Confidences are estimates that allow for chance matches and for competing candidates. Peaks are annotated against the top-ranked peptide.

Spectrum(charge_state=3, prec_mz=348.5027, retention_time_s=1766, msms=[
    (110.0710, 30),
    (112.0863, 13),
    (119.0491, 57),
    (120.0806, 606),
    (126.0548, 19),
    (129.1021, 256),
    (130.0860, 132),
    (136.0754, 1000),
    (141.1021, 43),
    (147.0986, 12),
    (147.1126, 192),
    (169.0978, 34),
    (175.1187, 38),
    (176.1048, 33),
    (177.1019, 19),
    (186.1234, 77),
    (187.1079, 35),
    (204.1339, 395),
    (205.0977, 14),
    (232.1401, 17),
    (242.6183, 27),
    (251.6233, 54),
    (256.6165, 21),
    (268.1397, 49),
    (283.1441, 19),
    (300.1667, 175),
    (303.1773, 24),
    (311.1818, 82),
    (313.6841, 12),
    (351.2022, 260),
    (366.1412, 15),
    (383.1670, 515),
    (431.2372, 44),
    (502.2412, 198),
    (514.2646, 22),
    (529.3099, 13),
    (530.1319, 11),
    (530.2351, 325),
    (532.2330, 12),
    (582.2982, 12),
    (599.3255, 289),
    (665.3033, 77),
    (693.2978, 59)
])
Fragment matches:
- y1, 147.11
- y2, 204.13
- y3, 351.20
- y3++, 176.10
- y4, 514.26
- b2, 268.14
- b3, 383.17
- b4, 530.24
- b5, 693.30
- y1-H2O, 129.10
- y1-NH3, 130.09
- y2-H2O, 186.12
- y2-NH3, 187.11
- b3-NH3, 366.14
- b4-H2O++, 256.62
- a4, 502.24
- a5, 665.30
- int FG-CO, 177.10
- int FG, 205.10
- imm(R-NH3), 112.09
- imm(F), 120.08
- imm(Y), 136.08
First choice: (pyro)-ERDFYFGK
P(correct): 65%
Could also be: none

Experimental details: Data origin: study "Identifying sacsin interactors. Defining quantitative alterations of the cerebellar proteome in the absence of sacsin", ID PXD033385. Species in the dataset: Homo sapiens and Mus musculus. The sample: strain: C57BL/6; material: cerebellum; genotype: Sacs knockout; extract: whole tissue lysate (8 M urea); method: Orbitrap Exploris 480. Digestion enzyme: trypsin. Fragmentation | HCD.